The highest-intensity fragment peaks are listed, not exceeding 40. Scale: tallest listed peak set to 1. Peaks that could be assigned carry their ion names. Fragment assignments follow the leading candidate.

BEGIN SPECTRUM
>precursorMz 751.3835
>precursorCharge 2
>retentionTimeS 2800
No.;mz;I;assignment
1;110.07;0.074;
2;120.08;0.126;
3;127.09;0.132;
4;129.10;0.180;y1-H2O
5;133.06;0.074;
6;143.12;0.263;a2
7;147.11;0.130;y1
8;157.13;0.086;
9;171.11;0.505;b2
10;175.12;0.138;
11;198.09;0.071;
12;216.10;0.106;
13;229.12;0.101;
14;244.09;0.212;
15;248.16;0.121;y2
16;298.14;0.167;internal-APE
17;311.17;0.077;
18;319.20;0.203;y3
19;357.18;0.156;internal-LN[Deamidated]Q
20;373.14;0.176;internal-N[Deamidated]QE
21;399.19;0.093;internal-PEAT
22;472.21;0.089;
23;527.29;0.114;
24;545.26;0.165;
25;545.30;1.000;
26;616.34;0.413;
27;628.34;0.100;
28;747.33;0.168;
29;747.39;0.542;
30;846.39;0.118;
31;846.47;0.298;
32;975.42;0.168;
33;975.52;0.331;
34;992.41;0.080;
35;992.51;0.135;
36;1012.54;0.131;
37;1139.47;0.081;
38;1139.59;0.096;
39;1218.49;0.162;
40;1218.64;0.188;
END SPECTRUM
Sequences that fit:
* VALN[Deamidated]QEVMAPEATK (leaning, 65%)
* VALNQ[Deamidated]EVMAPEATK (doubtful, 25%)
Source protein: Cholesterol side-chain cleavage enzyme, mitochondrial (CYP11A1, P05108) | Position in protein: 152-165

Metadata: The sample under study is from Homo sapiens. Conditions of this sample: clinical group: histologically normal; time: adult; material: adrenal gland; extract: SDS-PAGE gel protein fractionation; method: gel fractionation, LTQ Orbitrap Elite; fraction: 14. enzyme=trypsin. Acquired with HCD fragmentation.